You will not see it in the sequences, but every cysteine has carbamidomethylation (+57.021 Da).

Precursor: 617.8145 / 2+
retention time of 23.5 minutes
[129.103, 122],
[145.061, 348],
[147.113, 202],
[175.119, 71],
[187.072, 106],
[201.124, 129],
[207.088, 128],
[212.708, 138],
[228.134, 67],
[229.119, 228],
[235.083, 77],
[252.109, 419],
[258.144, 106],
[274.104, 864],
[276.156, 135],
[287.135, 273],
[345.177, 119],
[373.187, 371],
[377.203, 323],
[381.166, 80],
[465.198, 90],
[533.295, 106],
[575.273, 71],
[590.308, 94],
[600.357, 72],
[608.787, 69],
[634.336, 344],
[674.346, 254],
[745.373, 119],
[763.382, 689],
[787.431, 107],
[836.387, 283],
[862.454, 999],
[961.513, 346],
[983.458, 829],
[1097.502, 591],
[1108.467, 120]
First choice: SGEVVETGVTEK
Confidence: 99%
Could also be: none
Chemical formula: C51H87N13O22
Calculated monoisotopic mass: 1233.6089 Da
Intensity explained: 58%
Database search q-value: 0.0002
Source protein: Nickel import system ATP-binding protein NikD (BruAb2_0688, Q577T9)
Location: 231-242
Precursor neutral mass: 1233.614 Da
Order not shown by the fragments: S1-G2, G8-V9
Fragment annotation:
mz,ion
147.113,y1
276.156,y2
377.203,y3
533.295,y5
634.336,y6
763.382,y7
862.454,y8
961.513,y9
145.061,b2
274.104,b3
129.103,y1-H2O
258.144,y2-H2O
745.373,y7-H2O
373.187,y7-H2O^2+
187.072,internal GE
201.124,internal VT
229.119,internal EV

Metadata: Species: Brucella abortus. The sample: strain: 104-M; material: cells. The digesting enzyme was trypsin. Source instrument: Q Exactive.